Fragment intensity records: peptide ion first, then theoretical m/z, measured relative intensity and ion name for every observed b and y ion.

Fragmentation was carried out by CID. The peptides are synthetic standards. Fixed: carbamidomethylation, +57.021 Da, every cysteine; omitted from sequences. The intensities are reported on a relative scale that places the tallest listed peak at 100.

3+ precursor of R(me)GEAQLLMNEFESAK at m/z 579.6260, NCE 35
• 217.6159|1% y4++
• 218.1499|3% y2
• 278.6455|4% b5++
• 305.1819|19% y3
• 335.1876|28% b6++
• 357.1881|3% b3
• 391.7296|100% b7++
• 412.6929|12% y7++
• 428.2252|3% b4
• 434.2245|17% y4
• 457.2498|65% b8++
• 478.2131|31% y8++
• 514.2713|18% b9++
• 534.7551|25% y9++
• 556.2838|33% b5
• 591.2972|4% y10++
• 652.3268|24% b11++
• 669.3679|80% b6
• 690.8450|2% y12++
• 710.3356|13% y6
• 716.8481|46% b12++
• 755.3663|4% y13++
• 760.3641|14% b13++
• 782.4519|47% b7
• 783.8771|11% y14++
• 795.8827|19% b14++
• 824.3785|61% y7
• 913.4924|13% b8
• 955.4189|65% y8
• 1027.5353|1% b9
• 1068.5031|9% y9
• 1181.5870|1% y10

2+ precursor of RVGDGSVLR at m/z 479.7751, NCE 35
• 175.1190|16% y1
• 288.2030|2% y2
• 313.1983|2% b3
• 401.7245|1% y8++
• 428.2252|89% b4
• 531.3250|100% y5
• 572.2787|4% b6
• 646.3519|2% y6
• 671.3471|23% b7
• 703.3734|8% y7
• 784.4312|29% b8
• 802.4418|14% y8

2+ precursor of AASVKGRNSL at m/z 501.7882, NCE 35
• 143.0815|1% b2
• 219.1339|2% y2
• 230.1135|12% b3
• 257.6528|1% b6++
• 329.1819|12% b4
• 333.1768|1% y3
• 335.7034|2% b7++
• 337.7008|14% y6++
• 387.2350|16% y7++
• 392.7249|12% b8++
• 430.7511|76% y8++
• 436.2408|14% b9++
• 457.2769|12% b5
• 466.2696|21% y9++
• 489.2780|8% y4
• 514.2984|1% b6
• 546.2994|100% y5
• 670.3995|6% b7
• 674.3944|86% y6
• 773.4628|12% y7
• 784.4424|1% b8
• 860.4948|9% y8

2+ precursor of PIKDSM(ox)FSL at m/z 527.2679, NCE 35
• 211.1441|19% b2
• 219.1339|19% y2
• 339.2391|13% b3
• 344.6703|2% b6++
• 366.2024|11% y3
• 418.2046|20% b7++
• 454.2660|13% b4
• 461.7206|100% b8++
• 478.7415|2% y8++
• 513.2377|6% y4
• 541.2980|6% b5
• 600.2698|7% y5
• 688.3334|25% b6
• 715.2967|7% y6
• 835.4019|32% b7
• 843.3917|77% y7
• 922.4339|11% b8
• 956.4758|10% y8

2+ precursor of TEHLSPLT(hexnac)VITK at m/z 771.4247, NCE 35
• 248.1605|3% y2
• 361.2445|3% y3
• 368.1565|31% b3
• 460.3130|2% y4
• 481.2405|31% b4
• 568.2725|31% b5
• 647.8481|8% b10++
• 656.3796|100% y10++
• 764.4400|1% y5
• 974.5768|44% y7
• 1061.6089|62% y8
• 1174.6930|19% y9
• 1294.6890|4% b10
• 1311.7518|2% y10
• 1395.7366|2% b11

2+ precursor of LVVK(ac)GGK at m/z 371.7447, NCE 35
• 147.1128|2% y1
• 213.1598|36% b2
• 241.6705|3% b4++
• 261.1557|6% y3
• 265.6685|4% y5++
• 312.2282|3% b3
• 315.2027|2% y6++
• 431.2613|9% y4
• 482.3337|5% b4
• 530.3297|100% y5
• 539.3552|1% b5
• 596.3766|2% b6
• 629.3981|4% y6

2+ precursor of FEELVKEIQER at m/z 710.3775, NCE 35
• 277.1183|16% b2
• 304.1616|3% y2
• 373.7078|1% b6++
• 401.7245|4% y6++
• 406.1609|23% b3
• 432.2201|9% y3
• 451.2587|4% y7++
• 507.8008|8% y8++
• 519.2449|22% b4
• 545.3042|32% y4
• 572.3220|29% y9++
• 618.3134|14% b5
• 623.3217|2% b10++
• 636.8433|9% y10++
• 674.3468|66% y5
• 746.4083|1% b6
• 802.4418|100% y6
• 875.4509|10% b7
• 901.5101|45% y7
• 988.5350|6% b8
• 1014.5942|13% y8
• 1116.5935|3% b9
• 1143.6368|8% y9
• 1245.6361|6% b10
• 1272.6794|2% y10

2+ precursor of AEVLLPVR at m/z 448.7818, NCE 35
• 175.1190|3% y1
• 201.0870|55% b2
• 274.1874|1% y2
• 300.1554|52% b3
• 348.7420|38% y6++
• 371.2401|100% y3
• 413.2395|51% b4
• 484.3242|89% y4
• 526.3235|70% b5
• 597.4083|93% y5
• 696.4767|83% y6
• 722.4447|2% b7

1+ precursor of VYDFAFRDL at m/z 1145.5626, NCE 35
• 403.2299|1% y3
• 525.2344|1% b4
• 550.2984|1% y4
• 596.2715|2% b5
• 621.3355|3% y5
• 743.3399|1% b6
• 768.4039|100% y6
• 883.4308|4% y7
• 899.4410|13% b7
• 1014.4680|24% b8

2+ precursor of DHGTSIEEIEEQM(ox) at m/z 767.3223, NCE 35
• 253.0931|1% b2
• 294.1118|14% y2
• 306.1428|1% b6++
• 370.6641|3% b7++
• 411.1623|1% b4
• 423.1544|12% y3
• 435.1854|1% b8++
• 491.7274|3% b9++
• 498.1943|3% b5
• 552.1970|26% y4
• 556.2487|4% b10++
• 611.2784|26% b6
• 620.7700|10% b11++
• 665.2811|29% y5
• 684.7993|22% b12++
• 709.8088|39% y12++
• 740.3210|40% b7
• 794.3237|10% y6
• 869.3635|36% b8
• 923.3663|17% y7
• 982.4476|100% b9
• 1036.4503|4% y8
• 1111.4902|49% b10
• 1123.4823|4% y9
• 1240.5328|36% b11
• 1368.5914|29% b12

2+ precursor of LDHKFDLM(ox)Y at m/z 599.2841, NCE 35
• 182.0812|5% y1
• 229.1183|1% b2
• 329.1166|7% y2
• 366.1772|5% b3
• 378.6874|1% b6++
• 435.2294|3% b7++
• 442.2006|5% y3
• 485.2286|60% y7++
• 494.2722|23% b4
• 508.7471|100% b8++
• 542.7421|10% y8++
• 557.2276|1% y4
• 641.3406|5% b5
• 704.2960|3% y5
• 756.3675|9% b6
• 832.3909|7% y6
• 869.4516|11% b7
• 969.4499|3% y7
• 1016.4870|11% b8